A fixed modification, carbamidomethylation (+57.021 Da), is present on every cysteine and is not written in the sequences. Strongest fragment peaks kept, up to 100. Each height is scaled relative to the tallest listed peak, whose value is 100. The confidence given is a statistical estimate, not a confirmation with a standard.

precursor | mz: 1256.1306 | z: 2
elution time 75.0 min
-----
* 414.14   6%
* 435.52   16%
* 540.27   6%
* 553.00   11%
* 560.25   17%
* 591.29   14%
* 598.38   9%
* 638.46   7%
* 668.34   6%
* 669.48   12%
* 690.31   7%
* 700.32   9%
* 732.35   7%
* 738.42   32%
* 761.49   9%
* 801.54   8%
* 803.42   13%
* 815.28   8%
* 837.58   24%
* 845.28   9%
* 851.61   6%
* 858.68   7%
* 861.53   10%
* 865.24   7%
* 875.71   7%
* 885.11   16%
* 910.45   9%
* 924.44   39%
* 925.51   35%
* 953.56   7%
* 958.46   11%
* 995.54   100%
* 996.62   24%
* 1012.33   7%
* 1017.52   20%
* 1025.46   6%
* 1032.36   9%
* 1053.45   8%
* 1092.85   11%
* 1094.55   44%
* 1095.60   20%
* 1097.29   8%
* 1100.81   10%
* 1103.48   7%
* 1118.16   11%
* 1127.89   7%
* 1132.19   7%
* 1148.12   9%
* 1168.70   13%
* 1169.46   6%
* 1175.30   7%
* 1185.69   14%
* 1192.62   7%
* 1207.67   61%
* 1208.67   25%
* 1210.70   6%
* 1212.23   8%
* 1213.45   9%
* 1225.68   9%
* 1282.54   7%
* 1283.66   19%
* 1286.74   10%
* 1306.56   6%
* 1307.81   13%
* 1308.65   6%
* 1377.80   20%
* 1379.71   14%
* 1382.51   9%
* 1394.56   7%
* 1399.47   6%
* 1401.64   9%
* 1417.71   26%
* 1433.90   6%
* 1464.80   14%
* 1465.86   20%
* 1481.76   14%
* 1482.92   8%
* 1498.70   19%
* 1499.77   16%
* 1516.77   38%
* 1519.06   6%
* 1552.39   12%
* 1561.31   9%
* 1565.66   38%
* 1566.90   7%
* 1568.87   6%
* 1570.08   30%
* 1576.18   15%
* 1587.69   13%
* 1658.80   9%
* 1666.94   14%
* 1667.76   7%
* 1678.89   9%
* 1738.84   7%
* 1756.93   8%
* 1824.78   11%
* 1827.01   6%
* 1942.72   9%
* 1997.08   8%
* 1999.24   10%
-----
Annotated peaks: y5 (591.29), y6 (738.42), y7 (837.58), y8 (924.44), y9 (995.54), y10 (1094.55), y11 (1207.67), y13 (1377.80), y14 (1464.80), y15 (1565.66), y16 (1666.94), y20 (1997.08), b9 (845.28), b15 (1417.71), b16 (1516.77), b17 (1587.69), b16-H2O (1498.70), b19-NH3 (1756.93), y9 isotope (996.62), y10 isotope (1095.60), y11 isotope (1208.67), y16 isotope (1667.76)
Sequences that fit:
#1 TNDLAGDGTTTSAVLVASVFSESLR: 0.99
PTMs: none | Monoisotopic mass: 2510.2500 Da | Error: -1.3 ppm | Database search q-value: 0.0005 | Neutral mass: 2510.247 Da

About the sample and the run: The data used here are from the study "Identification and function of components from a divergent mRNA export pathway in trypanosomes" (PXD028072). Material from Trypanosoma cruzi Dm28c was analysed. Recorded for this sample: strain: Dm28c; genotype: wild type. Enzyme: trypsin. Run on LTQ Orbitrap XL ETD. Fragment tolerance: 0.5 m/z.